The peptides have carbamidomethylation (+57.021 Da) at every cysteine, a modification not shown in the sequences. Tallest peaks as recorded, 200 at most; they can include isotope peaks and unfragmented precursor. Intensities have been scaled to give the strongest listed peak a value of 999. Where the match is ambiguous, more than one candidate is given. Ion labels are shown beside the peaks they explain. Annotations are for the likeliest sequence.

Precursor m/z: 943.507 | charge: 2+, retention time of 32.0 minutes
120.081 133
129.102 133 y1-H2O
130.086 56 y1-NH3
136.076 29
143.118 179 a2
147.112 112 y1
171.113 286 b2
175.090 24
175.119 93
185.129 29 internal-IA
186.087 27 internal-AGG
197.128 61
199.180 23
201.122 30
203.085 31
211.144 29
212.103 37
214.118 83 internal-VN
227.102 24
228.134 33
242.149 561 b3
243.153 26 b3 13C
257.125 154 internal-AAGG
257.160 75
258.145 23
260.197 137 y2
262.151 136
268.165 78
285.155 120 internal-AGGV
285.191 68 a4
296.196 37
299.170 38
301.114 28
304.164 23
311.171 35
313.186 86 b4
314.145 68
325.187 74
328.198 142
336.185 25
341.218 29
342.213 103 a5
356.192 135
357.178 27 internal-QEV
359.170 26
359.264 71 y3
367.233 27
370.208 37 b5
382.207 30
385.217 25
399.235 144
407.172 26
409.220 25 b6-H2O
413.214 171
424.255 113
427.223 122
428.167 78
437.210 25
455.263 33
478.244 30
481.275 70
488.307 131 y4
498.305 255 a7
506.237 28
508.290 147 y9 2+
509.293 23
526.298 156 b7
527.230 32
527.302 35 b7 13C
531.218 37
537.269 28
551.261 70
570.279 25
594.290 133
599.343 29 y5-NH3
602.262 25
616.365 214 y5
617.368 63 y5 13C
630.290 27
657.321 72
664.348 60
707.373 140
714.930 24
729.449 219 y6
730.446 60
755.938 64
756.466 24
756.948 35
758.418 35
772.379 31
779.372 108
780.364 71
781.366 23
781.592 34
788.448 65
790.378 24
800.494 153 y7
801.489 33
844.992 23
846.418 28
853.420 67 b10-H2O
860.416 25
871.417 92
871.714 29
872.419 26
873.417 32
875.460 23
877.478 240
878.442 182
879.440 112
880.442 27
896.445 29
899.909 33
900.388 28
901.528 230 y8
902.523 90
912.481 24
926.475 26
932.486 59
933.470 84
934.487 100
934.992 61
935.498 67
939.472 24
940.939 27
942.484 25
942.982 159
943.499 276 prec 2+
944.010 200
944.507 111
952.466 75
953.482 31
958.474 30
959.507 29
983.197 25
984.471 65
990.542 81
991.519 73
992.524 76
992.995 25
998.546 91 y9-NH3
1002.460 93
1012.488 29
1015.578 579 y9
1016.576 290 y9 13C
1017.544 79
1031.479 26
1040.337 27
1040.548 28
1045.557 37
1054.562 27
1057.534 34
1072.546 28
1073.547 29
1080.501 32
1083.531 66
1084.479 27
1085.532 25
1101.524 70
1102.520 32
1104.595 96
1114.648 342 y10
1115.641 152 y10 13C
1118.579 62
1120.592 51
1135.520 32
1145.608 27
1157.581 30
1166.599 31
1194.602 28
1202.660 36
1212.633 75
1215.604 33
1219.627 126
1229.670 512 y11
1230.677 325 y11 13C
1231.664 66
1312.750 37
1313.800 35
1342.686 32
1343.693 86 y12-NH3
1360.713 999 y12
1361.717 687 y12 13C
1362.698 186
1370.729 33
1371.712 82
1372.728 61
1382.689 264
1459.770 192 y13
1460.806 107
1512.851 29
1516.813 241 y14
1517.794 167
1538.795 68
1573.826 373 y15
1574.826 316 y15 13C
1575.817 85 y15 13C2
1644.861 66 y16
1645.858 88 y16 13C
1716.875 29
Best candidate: GIAAGGVMDVNTALQEVLK
Estimated probability: 0.99
Not ruled out: -
Modifications: none
Formula: C81H140N22O27S
Protein: Small ribosomal subunit protein eS12 (RPS12, P25398)

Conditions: Sample source (organism): Homo sapiens. Fragmentation mode: HCD.